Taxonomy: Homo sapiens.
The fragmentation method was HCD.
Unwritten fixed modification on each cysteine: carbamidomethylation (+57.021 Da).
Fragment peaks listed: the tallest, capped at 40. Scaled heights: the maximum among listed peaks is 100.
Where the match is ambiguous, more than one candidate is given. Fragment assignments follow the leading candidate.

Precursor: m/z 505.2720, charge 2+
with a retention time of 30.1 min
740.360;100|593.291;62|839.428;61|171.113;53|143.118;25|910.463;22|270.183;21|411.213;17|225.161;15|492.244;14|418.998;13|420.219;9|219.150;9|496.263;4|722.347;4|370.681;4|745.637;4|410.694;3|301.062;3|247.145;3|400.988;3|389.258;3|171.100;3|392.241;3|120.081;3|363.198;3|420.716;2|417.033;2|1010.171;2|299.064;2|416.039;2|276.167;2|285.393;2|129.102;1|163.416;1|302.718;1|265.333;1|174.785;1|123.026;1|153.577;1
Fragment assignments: y6 740.36, y5 593.29, y7 839.43, b2 171.11, a2 143.12, y8 910.46, b3 270.18, y7-H2O(2+) 411.21, y4 492.24, y7(2+) 420.22, int VF-CO 219.15, precursor-H2O(2+) 496.26, y6-H2O 722.35, y6(2+) 370.68, int VF 247.15, imm(F) 120.08, y3 363.20, y2 276.17
Ranking:
- VAVFTESTR (almost certain)
PTMs: none | Calculated monoisotopic mass: 1008.5240 Da | Protein: Cytochrome P450 4B1 (CYP4B1, P13584) | Organism: Homo sapiens | Measured neutral mass: 1008.529 Da | Order taken from the database: T8-R9